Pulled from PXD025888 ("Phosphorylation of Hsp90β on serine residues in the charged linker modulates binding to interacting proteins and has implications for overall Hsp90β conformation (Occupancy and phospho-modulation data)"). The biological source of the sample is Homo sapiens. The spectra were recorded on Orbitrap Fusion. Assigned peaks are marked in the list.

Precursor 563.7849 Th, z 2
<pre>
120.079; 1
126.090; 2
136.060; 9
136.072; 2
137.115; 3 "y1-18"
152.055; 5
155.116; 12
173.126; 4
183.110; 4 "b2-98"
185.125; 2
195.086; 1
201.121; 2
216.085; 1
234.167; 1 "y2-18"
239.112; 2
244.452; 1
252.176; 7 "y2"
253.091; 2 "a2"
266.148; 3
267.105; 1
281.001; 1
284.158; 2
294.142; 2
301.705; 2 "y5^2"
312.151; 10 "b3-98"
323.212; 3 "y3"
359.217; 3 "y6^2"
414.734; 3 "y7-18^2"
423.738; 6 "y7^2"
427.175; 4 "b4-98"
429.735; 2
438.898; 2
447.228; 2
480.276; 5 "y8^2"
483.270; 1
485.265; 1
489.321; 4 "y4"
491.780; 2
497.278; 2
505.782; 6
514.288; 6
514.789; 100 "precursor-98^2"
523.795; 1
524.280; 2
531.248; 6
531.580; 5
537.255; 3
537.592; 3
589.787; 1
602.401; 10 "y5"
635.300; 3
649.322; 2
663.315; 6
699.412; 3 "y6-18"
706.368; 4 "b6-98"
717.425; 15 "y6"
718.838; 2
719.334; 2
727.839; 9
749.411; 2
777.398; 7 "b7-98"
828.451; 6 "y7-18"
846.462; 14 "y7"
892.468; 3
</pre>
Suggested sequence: S[+79.9663]LEDLR[+10.0083]APK[+8.0142] (prob. 99%)
Modified residues: phosphorylation on S1, a heavy SILAC label on R6 and a heavy SILAC label on K9 | Molecular formula: C32[13C]12H78N7[15N]6O18P | Precursor mass error: +0.2 ppm | Explained intensity: 63% | From protein: DENN domain-containing protein 1A (DENND1A, Q8TEH3) | Position in protein: 592-600